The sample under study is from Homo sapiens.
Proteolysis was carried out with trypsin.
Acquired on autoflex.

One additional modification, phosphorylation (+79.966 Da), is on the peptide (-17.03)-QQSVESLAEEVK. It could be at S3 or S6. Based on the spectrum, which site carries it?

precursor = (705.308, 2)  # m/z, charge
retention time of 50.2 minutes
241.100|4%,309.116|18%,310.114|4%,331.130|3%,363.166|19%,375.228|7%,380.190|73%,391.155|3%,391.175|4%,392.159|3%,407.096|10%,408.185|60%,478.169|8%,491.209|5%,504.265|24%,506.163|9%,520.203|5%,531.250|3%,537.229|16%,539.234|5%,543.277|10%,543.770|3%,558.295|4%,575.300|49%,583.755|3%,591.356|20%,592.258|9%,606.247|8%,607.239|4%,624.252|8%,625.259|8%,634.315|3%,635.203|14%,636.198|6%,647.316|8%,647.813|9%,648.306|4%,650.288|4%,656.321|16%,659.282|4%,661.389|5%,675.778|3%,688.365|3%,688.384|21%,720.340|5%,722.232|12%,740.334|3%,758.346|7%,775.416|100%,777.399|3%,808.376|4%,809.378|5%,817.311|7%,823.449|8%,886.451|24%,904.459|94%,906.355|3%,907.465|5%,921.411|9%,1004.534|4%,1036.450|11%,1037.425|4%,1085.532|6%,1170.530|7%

b5 at 635.203, y7 at 775.416 and y8 at 904.459 will fit S3 but will not fit S6. The site turns out to be S3: (-17.03)-QQS(+79.97)VESLAEEVK.

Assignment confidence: 99%
Peak assignments: 309.116 b3-H3PO4, 375.228 y3, 407.096 b3, 408.185 b4-H3PO4, 478.169 a4, 504.265 y4, 506.163 b4, 537.229 b5-H3PO4, 575.300 y5, 624.252 b6-H3PO4, 635.203 b5, 656.321 p-H3PO4++, 688.384 y6, 722.232 b6, 775.416 y7, 808.376 b8-H3PO4, 817.311 b7-H2O, 886.451 y8-H2O, 904.459 y8, 906.355 b8, 1170.530 y10